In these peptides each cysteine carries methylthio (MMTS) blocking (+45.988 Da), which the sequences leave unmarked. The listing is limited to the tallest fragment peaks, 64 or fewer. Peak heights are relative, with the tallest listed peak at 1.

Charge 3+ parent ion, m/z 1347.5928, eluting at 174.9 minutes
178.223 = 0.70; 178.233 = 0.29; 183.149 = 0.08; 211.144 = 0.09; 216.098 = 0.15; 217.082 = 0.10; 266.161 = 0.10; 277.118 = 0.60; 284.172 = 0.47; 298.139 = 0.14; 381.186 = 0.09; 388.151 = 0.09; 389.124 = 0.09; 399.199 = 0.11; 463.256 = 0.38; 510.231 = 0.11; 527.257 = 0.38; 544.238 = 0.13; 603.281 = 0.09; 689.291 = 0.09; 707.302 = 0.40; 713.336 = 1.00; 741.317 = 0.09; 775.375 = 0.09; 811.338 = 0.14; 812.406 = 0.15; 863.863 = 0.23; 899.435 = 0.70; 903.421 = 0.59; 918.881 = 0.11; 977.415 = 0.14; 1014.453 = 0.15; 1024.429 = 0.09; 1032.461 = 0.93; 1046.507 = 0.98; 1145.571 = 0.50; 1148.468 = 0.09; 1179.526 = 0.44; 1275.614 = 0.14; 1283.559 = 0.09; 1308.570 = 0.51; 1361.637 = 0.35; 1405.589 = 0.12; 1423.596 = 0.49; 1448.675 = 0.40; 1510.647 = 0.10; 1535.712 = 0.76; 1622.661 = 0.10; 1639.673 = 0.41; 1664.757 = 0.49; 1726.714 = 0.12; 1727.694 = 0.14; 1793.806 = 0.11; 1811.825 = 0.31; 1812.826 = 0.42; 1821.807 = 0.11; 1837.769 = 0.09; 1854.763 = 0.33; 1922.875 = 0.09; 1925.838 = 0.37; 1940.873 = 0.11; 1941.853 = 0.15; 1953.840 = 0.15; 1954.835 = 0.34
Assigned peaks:
y2 +HK 284.172
y3 +D 399.199
y4 +Q 527.257
y5 +W 713.336
y6 +V 812.406
y7 +S 899.435
y8 +F 1046.507
y9 +V 1145.571
y11 +SE 1361.637
y12 +S 1448.675
y13 +S 1535.712
y14 +E 1664.757
y15 +F 1811.825
y16 +E 1940.873
b4 544.238
b5 +Y 707.302
b7 +PV 903.421
b8 +E 1032.461
b9 +F 1179.526
b10 +E 1308.570
b11 +D 1423.596
b12 +S 1510.647
b13 +E 1639.673
b14 +S 1726.714
b14++ 863.863
b15 +Q 1854.763
b16 +V 1953.840
b16++ 977.415
b30++ 1821.807
y2-H2O 266.161
y3-H2O 381.186
y4-NH3 510.231
y15-H2O 1793.806
y16-H2O 1922.875
b5-H2O 689.291
b8-H2O 1014.453
b11-H2O 1405.589
b13-NH3 1622.661
b13-H2O++ 811.338
b15-NH3 1837.769
b15-H2O++ 918.881
a16 1925.838
int SQ 216.098
int SE 217.082
int EF 277.118
y15 iso1 1812.826
b16 iso1 1954.835
Call: EEERYPVEFEDSESQVFEFESSSEVFSVWQDHK [firm]
Elemental formula: C180H250N42O65; Calculated monoisotopic mass: 4039.7548 Da; Mass error: +0.4 ppm; Share of listed intensity explained: 84%; From protein: Probable helicase senataxin (Setx, A2AKX3); Protein positions: 1052-1084; Protein's organism: Mus musculus; Observed mass: 4039.757 Da; Order not fixed by the main ion series: E1-R4, P6-V7, S23-E24, H32-K33

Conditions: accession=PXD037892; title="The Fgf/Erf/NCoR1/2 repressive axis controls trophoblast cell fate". The sample is from Mus musculus. Experimental condition: strain: TSGFP trophoblast stem cell line; material: trophoblast stem cells; genotype: Tbl1x-3xFlag overexpression; treatment: PD0325901; dose: 3 µM; extract: anti-FLAG co-immunoprecipitation of nuclear extract, on-bead digest; method: Orbitrap Fusion Lumos. The protease used was trypsin. MS/MS fragmentation: HCD.